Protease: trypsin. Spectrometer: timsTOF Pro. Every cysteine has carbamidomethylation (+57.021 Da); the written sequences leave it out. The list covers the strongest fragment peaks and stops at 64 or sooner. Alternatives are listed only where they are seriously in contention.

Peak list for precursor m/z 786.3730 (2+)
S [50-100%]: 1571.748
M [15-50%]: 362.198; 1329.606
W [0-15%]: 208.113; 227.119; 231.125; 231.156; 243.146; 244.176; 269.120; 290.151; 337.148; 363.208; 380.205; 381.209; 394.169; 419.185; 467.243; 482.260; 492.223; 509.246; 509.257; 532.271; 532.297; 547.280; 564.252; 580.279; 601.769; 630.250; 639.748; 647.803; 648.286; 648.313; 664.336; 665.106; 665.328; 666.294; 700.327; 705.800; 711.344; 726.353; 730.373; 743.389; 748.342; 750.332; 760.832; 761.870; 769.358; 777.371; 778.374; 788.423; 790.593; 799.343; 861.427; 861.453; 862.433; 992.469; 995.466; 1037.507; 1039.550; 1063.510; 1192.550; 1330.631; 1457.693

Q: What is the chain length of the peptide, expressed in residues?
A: The peptide is 13 residues long.

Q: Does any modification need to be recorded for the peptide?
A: No, none to report.

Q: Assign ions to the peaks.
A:
290.15,y2 +DR
419.19,y3 +E
532.27,y4 +L
748.34,y6 +TD
861.43,y7 +I
992.47,y8 +M
1063.51,y9 +A
1192.55,y10 +E
1329.61,y11 +H
1457.69,y12 +K
243.15,b2 +NK
380.21,b3 +H
509.25,b4 +E
580.28,b5 +A
362.20,b3-H2O
492.22,b4-NH3
777.37,prec-H2O²⁺
1571.75,prec

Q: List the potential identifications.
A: NKHEAMITDLEDR
How sure: confident
Competing matches: none close